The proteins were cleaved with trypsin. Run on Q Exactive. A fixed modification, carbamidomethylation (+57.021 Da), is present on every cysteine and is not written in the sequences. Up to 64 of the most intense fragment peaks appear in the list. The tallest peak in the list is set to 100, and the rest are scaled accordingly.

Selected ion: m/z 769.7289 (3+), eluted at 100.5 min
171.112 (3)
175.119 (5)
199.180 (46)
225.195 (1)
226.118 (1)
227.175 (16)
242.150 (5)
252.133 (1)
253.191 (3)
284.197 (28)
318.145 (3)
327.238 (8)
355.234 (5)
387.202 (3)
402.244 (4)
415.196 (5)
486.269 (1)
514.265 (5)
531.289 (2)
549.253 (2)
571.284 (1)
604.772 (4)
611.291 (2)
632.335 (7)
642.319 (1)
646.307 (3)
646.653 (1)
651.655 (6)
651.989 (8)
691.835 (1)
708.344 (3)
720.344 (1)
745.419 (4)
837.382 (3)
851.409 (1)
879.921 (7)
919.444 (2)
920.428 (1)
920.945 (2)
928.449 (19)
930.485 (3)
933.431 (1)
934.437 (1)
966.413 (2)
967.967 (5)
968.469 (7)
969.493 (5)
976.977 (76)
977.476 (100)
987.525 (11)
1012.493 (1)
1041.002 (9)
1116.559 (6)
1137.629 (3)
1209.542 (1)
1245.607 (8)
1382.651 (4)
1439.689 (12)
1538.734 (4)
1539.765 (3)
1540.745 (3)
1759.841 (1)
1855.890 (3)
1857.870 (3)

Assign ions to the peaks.
y1 +R 175.119 | y3 +QV 402.244 | y4 +E 531.289 | y5 +T 632.335 | y6 +L 745.419 | y9 +GGQ 987.525 | y10 +E 1116.559 | y11 +E 1245.607 | y12 +H 1382.651 | y12^2+ 691.835 | y13 +G 1439.689 | y13^2+ 720.344 | y14 +V 1538.734 | y15^2+ +Y 851.409 | y16^2+ +G 879.921 | y17 +P 1855.890 | y17^2+ 928.449 | y18^2+ +P 976.977 | y19^2+ +A 1012.493 | y20^2+ +G 1041.002 | b2 +LI 227.175 | b3 +G 284.197 | b4 +A 355.234 | y4-17 514.265 | y17-18^2+ 919.444 | y18-18^2+ 967.967 | y18-17^2+ 968.469 | b18-17 1759.841 | a2 199.180 | a4 327.238 | int(IG) 171.112 | int(GAP) 226.118 | int(QL) 242.150 | int(PPG) 252.133 | int(PGY) 318.145 | int(PPGY) 415.196 | int(PPGYVG) 571.284 | int(PGYVGH) 611.291 | y18^2+ isotope 977.476

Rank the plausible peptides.
LIGAPPGYVGHEEGGQLTEQVR, probability 99%